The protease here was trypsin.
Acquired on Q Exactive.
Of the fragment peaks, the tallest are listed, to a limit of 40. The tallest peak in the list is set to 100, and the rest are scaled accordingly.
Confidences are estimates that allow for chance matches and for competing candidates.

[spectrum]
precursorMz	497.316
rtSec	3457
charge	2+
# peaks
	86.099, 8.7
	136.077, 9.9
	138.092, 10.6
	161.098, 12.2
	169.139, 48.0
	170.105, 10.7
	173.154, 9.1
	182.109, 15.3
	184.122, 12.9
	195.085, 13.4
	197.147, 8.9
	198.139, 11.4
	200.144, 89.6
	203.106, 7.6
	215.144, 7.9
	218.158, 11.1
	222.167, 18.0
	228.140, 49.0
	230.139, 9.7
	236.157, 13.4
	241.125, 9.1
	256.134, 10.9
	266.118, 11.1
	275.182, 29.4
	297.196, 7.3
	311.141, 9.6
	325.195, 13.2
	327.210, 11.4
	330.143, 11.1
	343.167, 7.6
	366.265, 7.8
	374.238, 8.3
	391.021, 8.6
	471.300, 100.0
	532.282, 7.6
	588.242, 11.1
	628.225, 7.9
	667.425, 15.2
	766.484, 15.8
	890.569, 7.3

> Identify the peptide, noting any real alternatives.
NLVPVPVGAK
How sure: near certain

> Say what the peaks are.
86.10 [immonium L/I], 200.14 [a2], 218.16 [y2], 228.14 [b2], 236.16 [y5²⁺], 275.18 [y3], 325.20 [int PVGA], 327.21 [b3], 374.24 [y4], 471.30 [y5], 667.43 [y7], 766.48 [y8]

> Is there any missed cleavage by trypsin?
None present.

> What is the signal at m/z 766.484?
The signal at m/z 766.484 is annotated y8: the last 8 residues (VPVPVGAK), charge 1+.

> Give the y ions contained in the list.
y2, y3, y4, y5, y7 and y8.

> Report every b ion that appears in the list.
b2 and b3.